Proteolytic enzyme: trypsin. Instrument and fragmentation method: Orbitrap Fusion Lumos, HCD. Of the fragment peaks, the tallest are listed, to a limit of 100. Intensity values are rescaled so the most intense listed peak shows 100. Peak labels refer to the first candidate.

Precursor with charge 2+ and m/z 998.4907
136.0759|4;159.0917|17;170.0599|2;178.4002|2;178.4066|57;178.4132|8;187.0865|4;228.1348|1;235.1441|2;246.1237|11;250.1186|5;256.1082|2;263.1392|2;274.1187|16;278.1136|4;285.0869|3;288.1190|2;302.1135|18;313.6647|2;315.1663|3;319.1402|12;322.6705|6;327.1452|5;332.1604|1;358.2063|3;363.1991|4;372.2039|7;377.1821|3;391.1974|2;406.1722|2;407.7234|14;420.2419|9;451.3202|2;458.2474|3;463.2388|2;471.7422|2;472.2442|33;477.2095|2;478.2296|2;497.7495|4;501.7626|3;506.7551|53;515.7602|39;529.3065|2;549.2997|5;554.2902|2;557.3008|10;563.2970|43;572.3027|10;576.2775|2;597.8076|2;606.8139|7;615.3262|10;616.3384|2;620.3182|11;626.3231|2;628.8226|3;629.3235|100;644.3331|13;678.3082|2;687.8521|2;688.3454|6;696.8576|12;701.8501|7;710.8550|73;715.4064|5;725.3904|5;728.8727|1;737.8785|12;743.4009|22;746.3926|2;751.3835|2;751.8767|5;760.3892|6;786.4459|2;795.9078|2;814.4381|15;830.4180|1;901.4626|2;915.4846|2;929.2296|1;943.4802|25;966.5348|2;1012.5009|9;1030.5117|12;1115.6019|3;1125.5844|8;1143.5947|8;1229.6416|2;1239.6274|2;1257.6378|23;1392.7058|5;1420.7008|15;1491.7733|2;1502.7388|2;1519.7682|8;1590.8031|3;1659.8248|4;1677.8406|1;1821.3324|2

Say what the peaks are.
- 319.14: y2
- 406.17: y3
- 477.21: y4
- 576.28: y5
- 420.24: b1
- 557.30: b2
- 644.33: b3
- 743.40: b4
- 814.44: b5
- 943.48: b6
- 1030.51: b7
- 515.76: b7++
- 1143.59: b8
- 572.30: b8++
- 1257.64: b9
- 629.32: b9++
- 1420.70: b10
- 710.86: b10++
- 1519.77: b11
- 760.39: b11++
- 1590.80: b12
- 795.91: b12++
- 1677.84: b13
- 302.11: y2-NH3
- 626.32: b3-H2O
- 725.39: b4-H2O
- 1012.50: b7-H2O
- 506.76: b7-H2O++
- 1125.58: b8-H2O
- 563.30: b8-H2O++
- 1239.63: b9-H2O
- 620.32: b9-H2O++
- 701.85: b10-H2O++
- 1502.74: b11-NH3
- 751.38: b11-H2O++
- 751.88: b11-NH3++
- 1659.82: b13-H2O
- 830.42: b13-H2O++
- 529.31: a2
- 616.34: a3
- 715.41: a4
- 786.45: a5
- 915.48: a6
- 1115.60: a8
- 1229.64: a9
- 1392.71: a10
- 1491.77: a11
- 228.13: int(LN)
- 235.14: int(YV-CO)
- 246.12: int(SW-CO)
- 250.12: int(NY-CO)
- 256.11: int(SW-H2O)
- 263.14: int(YV)
- 274.12: int(SW)
- 278.11: int(NY)
- 288.12: int(AES)
- 315.17: int(SLN)
- 377.18: int(NYV)
- 391.20: int(LNY)
- 478.23: int(SLNY)
- 136.08: Imm-Y
- 159.09: Imm-W

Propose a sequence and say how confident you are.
{"[TMTpro]-DHSVAESLNYVASWN": 0.99}